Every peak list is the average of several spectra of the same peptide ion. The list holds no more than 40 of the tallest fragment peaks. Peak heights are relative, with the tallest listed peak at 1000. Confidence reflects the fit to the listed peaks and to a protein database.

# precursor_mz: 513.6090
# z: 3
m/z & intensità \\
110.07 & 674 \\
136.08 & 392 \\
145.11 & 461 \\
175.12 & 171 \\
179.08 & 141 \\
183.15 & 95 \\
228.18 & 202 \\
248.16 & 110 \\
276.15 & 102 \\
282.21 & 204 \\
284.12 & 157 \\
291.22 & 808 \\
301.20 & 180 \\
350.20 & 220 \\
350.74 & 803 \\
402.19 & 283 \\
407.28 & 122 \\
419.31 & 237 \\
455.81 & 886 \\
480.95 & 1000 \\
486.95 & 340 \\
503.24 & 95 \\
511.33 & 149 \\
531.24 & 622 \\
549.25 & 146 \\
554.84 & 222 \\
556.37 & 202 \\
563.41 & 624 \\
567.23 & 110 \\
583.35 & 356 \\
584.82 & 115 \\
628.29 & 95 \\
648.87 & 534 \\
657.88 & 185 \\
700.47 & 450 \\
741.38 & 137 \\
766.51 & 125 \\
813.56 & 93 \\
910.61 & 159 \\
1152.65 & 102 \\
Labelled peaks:
imm H 110.07
whole tag 145.11
a1+ 248.16
b1+ 276.15
y2++ 282.21
y1+ 291.22
y3++ 350.74
b3-H3PO4+ 402.19
y4++ 407.28
y5++ 455.81
precursor-H3PO4+++ 480.95
y6-H2O++ 511.33
b4-H3PO4+ 531.24
y7-H3PO4++ 554.84
y2+ 563.41
y8-H3PO4++ 583.35
b5-H3PO4+ 628.29
y3+ 700.47
b6-H3PO4+ 741.38
y4+ 813.56
y5+ 910.61
Plausible peptides: {"(itraq4)-MGS(ph)EPIHK(itraq4)K(itraq4)": 0.99}
Molecular formula: C56[13C]9H112N16[15N]3O19PS; Calculated mass: 1537.8053 Da; Order not fixed by the main ion series: G2-E4

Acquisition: The sample originates from Plasmodium falciparum. Peptide fragmentation: HCD.